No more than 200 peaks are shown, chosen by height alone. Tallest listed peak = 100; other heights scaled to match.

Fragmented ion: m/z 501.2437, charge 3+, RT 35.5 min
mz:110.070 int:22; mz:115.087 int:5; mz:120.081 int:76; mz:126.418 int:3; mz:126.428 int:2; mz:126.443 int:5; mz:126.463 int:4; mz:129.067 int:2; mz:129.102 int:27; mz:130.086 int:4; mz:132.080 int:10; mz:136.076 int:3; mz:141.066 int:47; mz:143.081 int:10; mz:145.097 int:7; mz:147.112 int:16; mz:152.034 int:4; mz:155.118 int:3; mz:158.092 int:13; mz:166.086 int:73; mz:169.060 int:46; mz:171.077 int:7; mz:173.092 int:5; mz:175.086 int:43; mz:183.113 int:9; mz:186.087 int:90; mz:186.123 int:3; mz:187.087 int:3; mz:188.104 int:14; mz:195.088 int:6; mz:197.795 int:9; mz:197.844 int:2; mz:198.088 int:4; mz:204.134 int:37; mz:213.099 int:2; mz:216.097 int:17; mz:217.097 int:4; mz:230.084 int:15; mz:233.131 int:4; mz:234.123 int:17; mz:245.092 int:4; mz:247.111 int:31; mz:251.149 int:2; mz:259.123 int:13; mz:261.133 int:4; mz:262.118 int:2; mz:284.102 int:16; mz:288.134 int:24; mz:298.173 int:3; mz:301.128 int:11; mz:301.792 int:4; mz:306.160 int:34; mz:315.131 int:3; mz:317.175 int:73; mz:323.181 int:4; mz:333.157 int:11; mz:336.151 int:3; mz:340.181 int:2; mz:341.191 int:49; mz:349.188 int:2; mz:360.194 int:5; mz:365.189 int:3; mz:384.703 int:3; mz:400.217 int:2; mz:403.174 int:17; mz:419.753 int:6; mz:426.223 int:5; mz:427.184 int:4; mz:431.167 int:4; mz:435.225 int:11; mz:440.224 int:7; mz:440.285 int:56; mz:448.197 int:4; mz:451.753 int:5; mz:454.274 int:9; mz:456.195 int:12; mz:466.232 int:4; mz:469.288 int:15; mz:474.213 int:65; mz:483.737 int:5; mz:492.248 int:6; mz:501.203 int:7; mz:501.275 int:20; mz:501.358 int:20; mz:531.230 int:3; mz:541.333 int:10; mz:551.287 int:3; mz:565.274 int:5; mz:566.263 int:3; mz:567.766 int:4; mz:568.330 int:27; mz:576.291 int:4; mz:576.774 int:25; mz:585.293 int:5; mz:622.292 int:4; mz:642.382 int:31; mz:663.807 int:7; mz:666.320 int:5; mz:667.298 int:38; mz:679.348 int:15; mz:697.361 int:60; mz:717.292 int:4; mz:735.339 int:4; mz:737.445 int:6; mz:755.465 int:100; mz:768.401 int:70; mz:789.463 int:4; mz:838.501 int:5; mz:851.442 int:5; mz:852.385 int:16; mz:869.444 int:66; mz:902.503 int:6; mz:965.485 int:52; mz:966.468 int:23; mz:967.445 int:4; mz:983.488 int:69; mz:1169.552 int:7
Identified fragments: 110.070 [Imm-H]; 120.081 [Imm-F]; 129.102 [y1-H2O]; 130.086 [y1-NH3]; 145.097 [internal TA-CO]; 147.112 [y1]; 158.092 [a2]; 169.060 [b2-NH3]; 173.092 [internal TA]; 186.087 [b2]; 186.123 [y2-H2O]; 188.104 [internal NT-CO]; 195.088 [internal HG]; 198.088 [internal NT-H2O]; 204.134 [y2]; 216.097 [internal NT]; 234.123 [internal NF-CO]; 251.149 [internal LH]; 262.118 [internal NF]; 301.128 [internal WN]; 315.131 [internal AEN]; 323.181 [y3-H2O]; 333.157 [b3]; 340.181 [y6-H2O++]; 341.191 [y3]; 349.188 [y6++]; 365.189 [internal NLH]; 384.703 [y7++]; 426.223 [y8-H2O++]; 435.225 [y8++]; 448.197 [internal NFW]; 454.274 [y4]; 483.737 [y9-NH3++]; 492.248 [y9++]; 551.287 [y5-NH3]; 576.291 [y10-H2O++]; 576.774 [y10-NH3++]; 585.293 [y10++]; 679.348 [y6-H2O]; 697.361 [y6]; 717.292 [b6-NH3]; 768.401 [y7]; 851.442 [y8-H2O]; 869.444 [y8]; 965.485 [y9-H2O]; 966.468 [y9-NH3]; 983.488 [y9]; 1169.552 [y10]
Possible identities:
  ANFWNTAENLHGK, probability 99%
Intensity explained: 48%
Cleavages seen: 10 of 12
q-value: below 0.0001
Protein match: Survival protein SurE-like phosphatase/nucleotidase domain-containing protein (SMACR_03377, A0A8S8ZWI1)
Location: 332-344
Neutral mass: 1500.709 Da
Residues the ladder does not order: A1-N2, E8-N9
Apparently also in the isolation window: VM(+15.99)LTTPPVK/2 at m/z 501.29, with 247.111 [b2]; 360.194 [b3]; 440.285 [y4]; 541.333 [y5]; 642.382 [y6]; 755.465 [y7]; 902.503 [y8]

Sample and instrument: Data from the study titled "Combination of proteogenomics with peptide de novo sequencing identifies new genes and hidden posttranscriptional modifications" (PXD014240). Sample: Sordaria macrospora. Recorded for this sample: strain: R19027 (wild type); genotype: wild type; genome: PRJNA391581; material: mycelium; time: 7 days; medium: BMM liquid medium; method: trypsin digestion, pH 8. The peptides result from digestion with trypsin.